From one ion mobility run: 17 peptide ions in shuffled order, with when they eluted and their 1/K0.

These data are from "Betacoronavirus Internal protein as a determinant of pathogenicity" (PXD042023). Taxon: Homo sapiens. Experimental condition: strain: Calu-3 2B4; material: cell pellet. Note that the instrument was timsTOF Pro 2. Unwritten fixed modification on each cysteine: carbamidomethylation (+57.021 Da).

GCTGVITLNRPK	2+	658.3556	19.8	0.961
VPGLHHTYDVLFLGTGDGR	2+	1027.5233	38.8	1.175
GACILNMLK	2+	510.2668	39.4	0.840
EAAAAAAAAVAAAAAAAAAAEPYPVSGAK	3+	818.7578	51.7	1.148
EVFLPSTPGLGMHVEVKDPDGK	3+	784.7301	39.5	0.964
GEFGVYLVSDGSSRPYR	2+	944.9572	35.5	1.201
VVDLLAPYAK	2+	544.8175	38.5	0.898
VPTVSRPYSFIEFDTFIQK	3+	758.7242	47.3	0.901
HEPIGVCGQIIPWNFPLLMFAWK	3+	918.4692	58.5	1.004
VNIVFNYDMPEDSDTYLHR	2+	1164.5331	42.4	1.282
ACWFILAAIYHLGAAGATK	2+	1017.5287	53.2	1.297
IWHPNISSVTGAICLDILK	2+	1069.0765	49.8	1.233
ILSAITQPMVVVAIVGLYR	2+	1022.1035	56.7	1.205
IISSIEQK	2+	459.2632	16.5	0.791
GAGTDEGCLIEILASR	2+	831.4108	46.0	1.068
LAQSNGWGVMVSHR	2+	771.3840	26.7	1.046
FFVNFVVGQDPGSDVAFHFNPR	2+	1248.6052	49.6	1.330